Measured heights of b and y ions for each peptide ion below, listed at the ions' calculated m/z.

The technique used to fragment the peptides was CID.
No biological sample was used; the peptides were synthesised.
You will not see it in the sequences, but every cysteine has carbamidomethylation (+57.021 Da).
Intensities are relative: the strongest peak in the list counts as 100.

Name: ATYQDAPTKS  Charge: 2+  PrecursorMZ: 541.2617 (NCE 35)
173.092 6 b2
234.145 10 y2
252.145 1 y5++
309.658 2 y6++
335.193 4 y3
336.155 3 b3
373.688 1 y7++
432.245 100 y4
455.219 98 y8++
464.214 17 b4
488.740 21 b9++
503.282 37 y5
505.743 11 y9++
579.241 29 b5
618.309 53 y6
650.278 81 b6
746.368 36 y7
747.331 15 b7
848.378 35 b8
909.431 50 y8
976.473 6 b9
1010.479 1 y9

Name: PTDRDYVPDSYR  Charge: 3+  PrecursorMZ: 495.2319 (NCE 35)
175.119 1 y1
199.108 1 b2
213.111 2 y3++
235.622 1 b4++
293.135 3 b5++
314.135 1 b3
319.151 88 y5++
338.182 1 y2
368.685 2 y6++
374.667 15 b6++
424.201 70 b7++
425.214 13 y3
450.217 1 y7++
470.236 1 b4
472.727 4 b8++
507.730 1 y8++
530.241 2 b9++
540.241 13 y4
573.757 1 b10++
585.263 3 b5
585.781 3 y9++
637.294 100 y5
643.294 4 y10++
693.818 8 y11++
736.362 1 y6
748.326 21 b6
847.394 37 b7
899.426 1 y7
1014.453 1 y8
1059.474 1 b9
1146.506 1 b10

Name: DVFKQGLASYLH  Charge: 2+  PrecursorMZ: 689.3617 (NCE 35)
215.103 5 b2
269.161 14 y2
352.192 1 y6++
362.171 10 b3
430.237 1 b8++
432.224 14 y3
473.753 1 b9++
490.266 9 b4
508.780 37 y9++
519.256 37 y4
555.285 1 b10++
582.314 79 y10++
590.293 46 y5
611.827 1 b11++
618.325 33 b5
631.848 44 y11++
675.346 5 b6
703.377 12 y6
760.399 100 y7
788.430 16 b7
859.467 19 b8
888.457 51 y8
946.499 14 b9
1016.552 28 y9
1109.563 20 b10
1163.621 12 y10
1222.647 74 b11